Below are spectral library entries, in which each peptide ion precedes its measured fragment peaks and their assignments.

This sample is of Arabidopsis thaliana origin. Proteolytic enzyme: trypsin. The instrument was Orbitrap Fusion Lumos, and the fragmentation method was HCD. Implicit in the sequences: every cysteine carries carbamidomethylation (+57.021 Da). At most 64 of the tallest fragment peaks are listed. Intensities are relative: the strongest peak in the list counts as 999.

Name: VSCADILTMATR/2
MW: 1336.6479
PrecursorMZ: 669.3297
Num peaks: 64
120.080 614
129.102 446
130.086 134
133.043 190 imm(C(cam))
136.075 417
143.117 999
147.112 280
155.081 122
159.091 129
159.112 137 a2
171.112 286
175.118 148 y1
177.102 156
178.340 109
178.360 119
187.107 153 b2
201.123 126
218.149 142
226.155 101
228.133 184
233.095 186
233.164 178
244.165 324
254.149 95
255.116 149
261.090 116
300.174 89
318.111 283
325.188 97
329.127 147 b3-18
345.212 92
347.101 224 int. CAD
347.204 132 y3
428.249 232
434.133 129 int. SCAD
471.291 243
478.243 120 y4
572.339 116
575.318 109
579.291 413 y5
632.325 108
632.828 113
671.323 101
692.375 634 y6
695.298 100
723.296 96
789.445 260
805.459 287 y7
815.882 88
816.386 109
882.431 123
888.511 171
917.936 106
920.486 557 y8
932.450 129
991.523 455 y9
1009.536 154
1076.574 268
1078.531 188
1094.547 97
1112.569 388
1151.547 189 y10
1238.585 134 y11
1263.627 128
P(correct): 0.99

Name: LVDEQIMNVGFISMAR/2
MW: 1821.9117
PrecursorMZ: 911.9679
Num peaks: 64
147.112 88
157.097 86 int. VG
159.091 313
175.118 273 y1
178.350 445
183.148 180
185.164 376 a2
200.139 81
211.144 92
213.159 252 b2
217.081 87 int. DE-28
217.134 80
245.076 222 int. DE
247.142 78
258.109 109 int. EQ
300.170 108
306.145 114
315.145 430
328.186 197 b3
343.176 202
373.134 412 int. DEQ
377.187 90
414.270 109
428.229 144
457.232 151 b4
464.228 236 y4
471.235 115
474.254 96
486.218 170 int. DEQI
577.308 111 y5
585.286 214 b5
606.289 79
662.325 102
677.346 109
698.367 83 b6
724.379 111 y6
753.408 139
753.908 254
781.402 788 y7
791.395 80
813.403 81
834.379 85
836.385 95
880.468 279 y8
907.416 98
994.512 566 y9
1020.504 102
1108.535 113 y10-17
1117.587 93
1125.551 999 y10
1167.522 112
1238.633 498 y11
1244.693 171
1253.635 528
1254.607 436
1272.689 116
1349.647 86
1366.688 134 y12
1367.685 216 y12 isotope
1409.756 88
1464.676 210
1610.760 159 y14
1611.765 181 y14 isotope
1612.789 77
P(correct): 0.99

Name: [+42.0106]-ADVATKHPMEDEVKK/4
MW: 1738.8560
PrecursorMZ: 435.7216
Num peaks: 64
143.117 122
147.112 317 y1
159.076 107
161.091 190
163.086 119
171.112 118
175.119 297
178.348 128
187.071 132
187.107 986
189.086 100
199.180 407
215.102 206
229.081 155 b2
231.124 308
275.208 194 y2
292.151 103
300.155 99 a3
301.129 141
325.831 123 y8^3+
331.207 146
349.196 101
372.199 108
381.188 258
393.223 100
403.706 149
420.234 300
432.256 256
445.709 120
446.230 197
448.253 103
453.173 94
461.246 310
465.742 112
469.761 124
471.578 267 y12^3+
488.244 411 y8^2+
516.246 108
538.741 640
539.243 999
543.275 100
546.296 93
556.773 234 y9^2+
558.776 179
570.781 94
583.293 176
589.303 131
595.284 375
595.784 679
602.297 116
610.283 138
624.308 494
627.300 142
634.332 190
654.331 259
671.343 221 y11^2+
706.863 519 y12^2+
747.385 275 y6
761.368 212
767.415 110
878.428 156 y7
975.480 500 y8
1112.539 98 y9
1138.517 104
P(correct): 0.99

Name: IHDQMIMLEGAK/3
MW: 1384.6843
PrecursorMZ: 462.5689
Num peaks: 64
129.102 389 y1-18
130.065 176
130.086 114 y1-17
136.076 328
147.113 338 y1
159.092 126
175.119 175
183.113 284
185.165 85
201.124 596 y2-17
217.137 154
225.098 111
226.119 88
229.119 333
231.113 268
245.131 91
251.151 175 b2
261.156 312
274.119 206
275.172 359 y3
276.134 132
288.203 369
302.114 115
324.676 95 y6^2+
359.029 348
361.667 201
366.177 129 b3
374.241 146
386.204 145 y4-18
404.214 318 y4
409.146 101
422.240 90
429.089 224
435.200 88 b7^2+
487.323 147
490.744 138
494.236 502 b4
496.254 144
512.195 90 int. HDQM
517.296 463 y5
521.251 95
522.251 123
549.279 199
550.296 253
555.267 108
564.242 148
572.787 111
597.280 114 a5
609.337 79
620.319 109
621.320 232
625.277 676 b5
645.315 93
648.340 999 y6
693.285 106
697.367 712
738.362 212 b6
750.317 130
761.420 153 y7
797.411 89
798.419 112
822.326 80
826.409 208
879.363 107
P(correct): 0.99

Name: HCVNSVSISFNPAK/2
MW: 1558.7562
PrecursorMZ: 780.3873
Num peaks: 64
147.113 153 y1
155.093 191
159.092 447
172.072 148
175.119 242
178.345 85
232.112 93
239.151 151
240.135 321
242.114 343
243.112 114
244.166 218
246.124 111
257.161 107
288.147 115
292.152 201
298.098 496 b2
315.204 527 y3
331.210 999
354.142 95
370.205 157
379.156 136 b3-18
397.168 105 b3
404.158 131
405.161 191
410.181 110
412.219 84 y4-17
420.715 86
423.171 87
429.248 133 y4
446.237 299
451.268 183
456.234 100
469.278 326
570.254 94
583.297 546
598.323 132
622.282 93
663.348 143 y6
669.348 83
679.301 105 b6-18
682.363 90
697.311 107 b6
737.411 161
739.388 641
763.381 93
784.362 82
840.423 192
854.415 437
863.462 142 y8
966.450 92 b9-18
969.442 569
1049.531 92
1155.521 275
1156.524 292
1163.608 139 y11
1242.552 312
1243.556 387
1262.675 170 y12
1314.597 87
1371.617 108
1422.706 107 y13
1427.633 128
1428.637 172
P(correct): 0.99